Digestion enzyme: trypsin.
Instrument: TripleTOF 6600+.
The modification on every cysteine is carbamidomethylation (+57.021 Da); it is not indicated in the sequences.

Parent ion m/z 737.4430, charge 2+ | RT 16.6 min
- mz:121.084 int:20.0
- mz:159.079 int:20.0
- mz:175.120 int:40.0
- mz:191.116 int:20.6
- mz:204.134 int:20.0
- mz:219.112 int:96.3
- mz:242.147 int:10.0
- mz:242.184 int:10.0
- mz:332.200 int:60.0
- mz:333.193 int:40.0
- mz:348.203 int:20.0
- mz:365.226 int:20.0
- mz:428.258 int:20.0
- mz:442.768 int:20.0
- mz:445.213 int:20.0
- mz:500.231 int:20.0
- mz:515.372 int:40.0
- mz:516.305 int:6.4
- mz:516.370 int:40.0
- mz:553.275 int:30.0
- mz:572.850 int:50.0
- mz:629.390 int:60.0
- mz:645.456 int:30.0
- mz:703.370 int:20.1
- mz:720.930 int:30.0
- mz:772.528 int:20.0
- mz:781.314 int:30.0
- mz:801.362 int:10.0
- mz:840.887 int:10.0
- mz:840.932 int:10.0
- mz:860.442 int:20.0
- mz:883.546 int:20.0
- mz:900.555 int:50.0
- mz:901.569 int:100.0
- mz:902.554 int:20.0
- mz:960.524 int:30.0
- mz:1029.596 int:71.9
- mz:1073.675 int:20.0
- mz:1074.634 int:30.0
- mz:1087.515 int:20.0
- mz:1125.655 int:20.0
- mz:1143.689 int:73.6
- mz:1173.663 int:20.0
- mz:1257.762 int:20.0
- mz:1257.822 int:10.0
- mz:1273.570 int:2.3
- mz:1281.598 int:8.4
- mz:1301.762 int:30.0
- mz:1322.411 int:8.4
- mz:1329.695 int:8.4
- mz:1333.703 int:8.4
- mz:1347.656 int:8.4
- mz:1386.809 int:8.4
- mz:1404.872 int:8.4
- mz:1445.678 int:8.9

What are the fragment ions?
y1: 175.12
a2: 191.12
b2: 219.11
b3: 332.20
y4: 515.37
b6: 703.37
y7-NH3: 883.55
y7: 900.56
y8: 1029.60
y9-NH3: 1125.66

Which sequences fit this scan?
#1 AFLIEEQKIVKR (very strong, 99%)

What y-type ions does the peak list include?
y1, y4, y7 and y8.

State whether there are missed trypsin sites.
Missed sites: 2, after K8 and K11.

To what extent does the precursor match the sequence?
Computed m/z 737.4430, giving 0.0 ppm error.